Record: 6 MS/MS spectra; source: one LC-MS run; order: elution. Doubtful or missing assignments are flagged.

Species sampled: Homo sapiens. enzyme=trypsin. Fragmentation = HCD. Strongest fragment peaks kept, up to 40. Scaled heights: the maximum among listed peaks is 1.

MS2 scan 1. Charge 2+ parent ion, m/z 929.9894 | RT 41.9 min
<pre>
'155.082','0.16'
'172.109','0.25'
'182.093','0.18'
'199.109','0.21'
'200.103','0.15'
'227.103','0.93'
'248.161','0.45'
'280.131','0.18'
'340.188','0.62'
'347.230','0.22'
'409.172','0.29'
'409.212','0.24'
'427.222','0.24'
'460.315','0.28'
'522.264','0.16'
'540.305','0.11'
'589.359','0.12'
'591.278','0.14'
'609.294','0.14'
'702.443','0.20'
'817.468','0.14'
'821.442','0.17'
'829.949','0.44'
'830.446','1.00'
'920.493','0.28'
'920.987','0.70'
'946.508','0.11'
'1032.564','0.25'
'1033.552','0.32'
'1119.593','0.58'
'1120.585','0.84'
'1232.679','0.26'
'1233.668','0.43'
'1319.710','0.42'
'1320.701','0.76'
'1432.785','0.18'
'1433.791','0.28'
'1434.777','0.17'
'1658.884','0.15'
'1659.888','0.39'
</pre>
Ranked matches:
1) QAPELSLSSQ(+0.98)DLELVTK, likely, 75%
2) QAPELSLSSQDLELVTK at M+1, unlikely, 15%
3) Q(+0.98)APELSLSSQDLELVTK, unlikely, 10%
Fragment assignments for the leading candidate:
<pre>
'155.082','0.16' n/a
'172.109','0.25' a2
'182.093','0.18' b2-18
'199.109','0.21' PE-28 internal
'200.103','0.15' b2
'227.103','0.93' PE internal
'248.161','0.45' y2
'280.131','0.18' b3-17
'340.188','0.62' PEL internal
'347.230','0.22' y3
'409.172','0.29' b4-17
'409.212','0.24' n/a
'427.222','0.24' PELS internal
'460.315','0.28' y4
'522.264','0.16' b5-17
'540.305','0.11' PELSL internal
'589.359','0.12' y5
'591.278','0.14' n/a
'609.294','0.14' b6-17
'702.443','0.20' y6
'817.468','0.14' y7
'821.442','0.17' y15-18^2+
'829.949','0.44' n/a
'830.446','1.00' y15^2+
'920.493','0.28' n/a
'920.987','0.70' precursor-18^2+
'946.508','0.11' y8
'1032.564','0.25' n/a
'1033.552','0.32' y9
'1119.593','0.58' n/a
'1120.585','0.84' y10
'1232.679','0.26' n/a
'1233.668','0.43' y11
'1319.710','0.42' n/a
'1320.701','0.76' y12
'1432.785','0.18' n/a
'1433.791','0.28' y13
'1434.777','0.17' n/a
'1658.884','0.15' n/a
'1659.888','0.39' y15
</pre>

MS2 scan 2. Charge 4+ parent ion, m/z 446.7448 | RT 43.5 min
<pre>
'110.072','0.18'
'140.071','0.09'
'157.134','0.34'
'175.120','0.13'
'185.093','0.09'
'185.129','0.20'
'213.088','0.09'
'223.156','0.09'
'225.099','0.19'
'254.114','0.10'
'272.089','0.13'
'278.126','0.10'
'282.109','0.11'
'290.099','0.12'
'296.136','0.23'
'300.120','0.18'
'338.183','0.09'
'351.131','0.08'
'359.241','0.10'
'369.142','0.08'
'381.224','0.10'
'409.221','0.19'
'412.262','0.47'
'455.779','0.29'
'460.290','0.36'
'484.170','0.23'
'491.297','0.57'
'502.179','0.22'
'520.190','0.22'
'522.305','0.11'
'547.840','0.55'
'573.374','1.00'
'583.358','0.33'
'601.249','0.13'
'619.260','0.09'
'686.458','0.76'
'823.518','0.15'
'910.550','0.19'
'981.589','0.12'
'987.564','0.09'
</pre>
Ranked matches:
1) ETSSDVALASHILTALR, confident, 99%
PTMs: none
Explained intensity: 87%
Stretches of unproven order: E1-D5, A15-L16
Fragment assignments:
<pre>
'110.072','0.18' imm H
'140.071','0.09' n/a
'157.134','0.34' AL-28 internal
'175.120','0.13' y1
'185.093','0.09' n/a
'185.129','0.20' AL internal
'213.088','0.09' b2-18
'223.156','0.09' n/a
'225.099','0.19' SH internal
'254.114','0.10' n/a
'272.089','0.13' SSD-18 internal
'278.126','0.10' ASH-18 internal
'282.109','0.11' n/a
'290.099','0.12' SSD internal
'296.136','0.23' ASH internal
'300.120','0.18' b3-18
'338.183','0.09' SHI internal
'351.131','0.08' n/a
'359.241','0.10' y3
'369.142','0.08' n/a
'381.224','0.10' n/a
'409.221','0.19' LASH internal
'412.262','0.47' y7^2+
'455.779','0.29' y8^2+
'460.290','0.36' y4
'484.170','0.23' n/a
'491.297','0.57' y9^2+
'502.179','0.22' b5-18
'520.190','0.22' b5
'522.305','0.11' n/a
'547.840','0.55' y10^2+
'573.374','1.00' y5
'583.358','0.33' y11^2+
'601.249','0.13' b6-18
'619.260','0.09' b6
'686.458','0.76' y6
'823.518','0.15' y7
'910.550','0.19' y8
'981.589','0.12' y9
'987.564','0.09' n/a
</pre>

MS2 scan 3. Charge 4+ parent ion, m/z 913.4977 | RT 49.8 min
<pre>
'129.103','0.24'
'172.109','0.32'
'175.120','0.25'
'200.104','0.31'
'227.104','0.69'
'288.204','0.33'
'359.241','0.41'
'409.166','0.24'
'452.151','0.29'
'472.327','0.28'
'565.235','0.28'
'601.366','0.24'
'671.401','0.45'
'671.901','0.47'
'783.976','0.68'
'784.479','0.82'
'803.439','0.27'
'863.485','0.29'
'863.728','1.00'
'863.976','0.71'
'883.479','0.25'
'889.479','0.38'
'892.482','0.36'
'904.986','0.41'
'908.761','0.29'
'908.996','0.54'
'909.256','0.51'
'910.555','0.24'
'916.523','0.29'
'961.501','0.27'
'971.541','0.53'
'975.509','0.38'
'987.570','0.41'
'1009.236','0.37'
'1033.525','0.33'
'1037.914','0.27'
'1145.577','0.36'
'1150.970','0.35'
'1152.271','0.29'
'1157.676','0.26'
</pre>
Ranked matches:
1) QAPELSLSSQDLELVTKEDPKALAVALNWDIKK at M+1, likely, 70%
2) QAPELSLSSQ(+0.98)DLELVTKEDPKALAVALNWDIKK, unlikely, 15%
A deamidated peptide is hard to tell from a heavier isotope of the unmodified one.
Fragment assignments for the leading candidate:
<pre>
'129.103','0.24' y1-18
'172.109','0.32' a2
'175.120','0.25' n/a
'200.104','0.31' b2
'227.104','0.69' n/a
'288.204','0.33' n/a
'359.241','0.41' n/a
'409.166','0.24' n/a
'452.151','0.29' n/a
'472.327','0.28' n/a
'565.235','0.28' n/a
'601.366','0.24' n/a
'671.401','0.45' y12^2+
'671.901','0.47' y12^2+ isotope
'783.976','0.68' y14^2+
'784.479','0.82' y14^2+ isotope
'803.439','0.27' y6
'863.485','0.29' n/a
'863.728','1.00' n/a
'863.976','0.71' n/a
'883.479','0.25' n/a
'889.479','0.38' n/a
'892.482','0.36' n/a
'904.986','0.41' n/a
'908.761','0.29' precursor-18^4+
'908.996','0.54' precursor-17^4+
'909.256','0.51' n/a
'910.555','0.24' n/a
'916.523','0.29' y7
'961.501','0.27' n/a
'971.541','0.53' n/a
'975.509','0.38' n/a
'987.570','0.41' y8
'1009.236','0.37' n/a
'1033.525','0.33' b19-18^2+
'1037.914','0.27' y28^3+
'1145.577','0.36' n/a
'1150.970','0.35' y31^3+
'1152.271','0.29' n/a
'1157.676','0.26' y10
</pre>

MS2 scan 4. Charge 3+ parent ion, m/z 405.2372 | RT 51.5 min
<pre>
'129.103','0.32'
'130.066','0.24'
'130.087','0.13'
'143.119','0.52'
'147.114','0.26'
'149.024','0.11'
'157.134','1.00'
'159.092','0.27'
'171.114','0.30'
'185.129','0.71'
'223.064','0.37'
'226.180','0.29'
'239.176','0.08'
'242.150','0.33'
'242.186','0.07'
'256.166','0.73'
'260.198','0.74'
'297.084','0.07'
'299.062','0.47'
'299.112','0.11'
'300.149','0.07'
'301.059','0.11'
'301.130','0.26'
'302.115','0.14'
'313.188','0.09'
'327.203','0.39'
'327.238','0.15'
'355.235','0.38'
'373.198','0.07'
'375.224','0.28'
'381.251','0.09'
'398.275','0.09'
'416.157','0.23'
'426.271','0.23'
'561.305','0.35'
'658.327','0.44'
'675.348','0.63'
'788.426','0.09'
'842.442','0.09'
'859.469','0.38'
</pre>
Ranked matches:
1) ALAVALNWDIK, confident, 99%
PTMs: none
Explained intensity: 78%
Stretches of unproven order: A1-L2
Fragment assignments:
<pre>
'129.103','0.32' y1-18
'130.066','0.24' n/a
'130.087','0.13' y1-17
'143.119','0.52' AV-28 internal
'147.114','0.26' y1
'149.024','0.11' n/a
'157.134','1.00' a2
'159.092','0.27' imm W
'171.114','0.30' AV internal
'185.129','0.71' b2
'223.064','0.37' n/a
'226.180','0.29' n/a
'239.176','0.08' n/a
'242.150','0.33' AVA internal
'242.186','0.07' y2-18
'256.166','0.73' b3
'260.198','0.74' y2
'297.084','0.07' n/a
'299.062','0.47' n/a
'299.112','0.11' n/a
'300.149','0.07' n/a
'301.059','0.11' n/a
'301.130','0.26' NW internal
'302.115','0.14' WD internal
'313.188','0.09' n/a
'327.203','0.39' n/a
'327.238','0.15' a4
'355.235','0.38' b4
'373.198','0.07' n/a
'375.224','0.28' y3
'381.251','0.09' n/a
'398.275','0.09' a5
'416.157','0.23' NWD internal
'426.271','0.23' b5
'561.305','0.35' y4
'658.327','0.44' y5-17
'675.348','0.63' y5
'788.426','0.09' y6
'842.442','0.09' y7-17
'859.469','0.38' y7
</pre>

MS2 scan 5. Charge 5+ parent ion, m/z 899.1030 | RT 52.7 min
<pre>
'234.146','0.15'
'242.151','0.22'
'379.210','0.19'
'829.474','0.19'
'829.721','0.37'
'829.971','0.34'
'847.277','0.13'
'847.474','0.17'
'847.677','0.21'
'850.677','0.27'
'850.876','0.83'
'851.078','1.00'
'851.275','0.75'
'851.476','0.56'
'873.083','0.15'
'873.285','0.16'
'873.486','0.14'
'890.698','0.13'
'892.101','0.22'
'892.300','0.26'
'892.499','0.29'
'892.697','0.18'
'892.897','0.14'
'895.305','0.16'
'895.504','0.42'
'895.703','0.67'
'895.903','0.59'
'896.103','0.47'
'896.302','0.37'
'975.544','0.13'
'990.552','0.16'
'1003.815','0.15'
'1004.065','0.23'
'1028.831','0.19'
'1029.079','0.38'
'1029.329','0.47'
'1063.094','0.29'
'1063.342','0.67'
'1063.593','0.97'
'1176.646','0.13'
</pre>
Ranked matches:
1) LQHTLQQVLDQREEVRQSKQLLQLYLQALEKEGSLLSK at M+1, possible, 60%
Fragment assignments:
<pre>
'234.146','0.15' y2
'242.151','0.22' b2
'379.210','0.19' b3
'829.474','0.19' n/a
'829.721','0.37' n/a
'829.971','0.34' n/a
'847.277','0.13' n/a
'847.474','0.17' n/a
'847.677','0.21' n/a
'850.677','0.27' y36^5+
'850.876','0.83' y36^5+ isotope
'851.078','1.00' y36^5+ 2nd isotope
'851.275','0.75' y36^5+ 3rd isotope
'851.476','0.56' n/a
'873.083','0.15' n/a
'873.285','0.16' n/a
'873.486','0.14' n/a
'890.698','0.13' n/a
'892.101','0.22' n/a
'892.300','0.26' n/a
'892.499','0.29' n/a
'892.697','0.18' n/a
'892.897','0.14' n/a
'895.305','0.16' precursor-18^5+
'895.504','0.42' precursor-17^5+
'895.703','0.67' precursor-17^5+ isotope
'895.903','0.59' precursor-17^5+ 2nd isotope
'896.103','0.47' precursor-17^5+ 3rd isotope
'896.302','0.37' n/a
'975.544','0.13' n/a
'990.552','0.16' y9
'1003.815','0.15' n/a
'1004.065','0.23' n/a
'1028.831','0.19' n/a
'1029.079','0.38' n/a
'1029.329','0.47' n/a
'1063.094','0.29' n/a
'1063.342','0.67' n/a
'1063.593','0.97' b26^3+
'1176.646','0.13' b10
</pre>

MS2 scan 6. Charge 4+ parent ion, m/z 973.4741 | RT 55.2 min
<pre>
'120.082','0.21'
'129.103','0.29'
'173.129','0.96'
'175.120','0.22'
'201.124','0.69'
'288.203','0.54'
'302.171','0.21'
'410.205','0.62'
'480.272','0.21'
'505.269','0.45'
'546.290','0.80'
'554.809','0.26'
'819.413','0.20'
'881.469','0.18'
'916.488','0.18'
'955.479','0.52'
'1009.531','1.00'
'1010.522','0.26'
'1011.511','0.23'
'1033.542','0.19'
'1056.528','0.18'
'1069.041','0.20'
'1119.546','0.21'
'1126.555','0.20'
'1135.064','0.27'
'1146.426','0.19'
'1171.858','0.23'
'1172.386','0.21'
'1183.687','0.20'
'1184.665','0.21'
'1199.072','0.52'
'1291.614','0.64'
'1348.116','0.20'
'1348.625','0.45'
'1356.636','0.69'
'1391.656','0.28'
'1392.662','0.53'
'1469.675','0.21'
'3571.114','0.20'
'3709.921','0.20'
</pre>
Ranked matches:
1) VPGGAELSVAAGVAEGQMENILQEATKEESGVEEPAHR at M+1, likely, 65%
2) VPGGAELSVAAGVAEGQ(+0.98)MENILQEATKEESGVEEPAHR, unlikely, 25%
A deamidated peptide is hard to tell from a heavier isotope of the unmodified one.
Fragment assignments for the leading candidate:
<pre>
'120.082','0.21' n/a
'129.103','0.29' n/a
'173.129','0.96' n/a
'175.120','0.22' y1
'201.124','0.69' n/a
'288.203','0.54' n/a
'302.171','0.21' n/a
'410.205','0.62' y7-18^2+
'480.272','0.21' y4
'505.269','0.45' n/a
'546.290','0.80' n/a
'554.809','0.26' n/a
'819.413','0.20' y7-18
'881.469','0.18' b10
'916.488','0.18' n/a
'955.479','0.52' y17^2+
'1009.531','1.00' b12
'1010.522','0.26' n/a
'1011.511','0.23' n/a
'1033.542','0.19' n/a
'1056.528','0.18' n/a
'1069.041','0.20' y19^2+
'1119.546','0.21' n/a
'1126.555','0.20' n/a
'1135.064','0.27' n/a
'1146.426','0.19' n/a
'1171.858','0.23' n/a
'1172.386','0.21' n/a
'1183.687','0.20' n/a
'1184.665','0.21' n/a
'1199.072','0.52' y21^2+
'1291.614','0.64' y23^2+
'1348.116','0.20' n/a
'1348.625','0.45' n/a
'1356.636','0.69' n/a
'1391.656','0.28' y25^2+
'1392.662','0.53' n/a
'1469.675','0.21' y27^2+
'3571.114','0.20' n/a
'3709.921','0.20' n/a
</pre>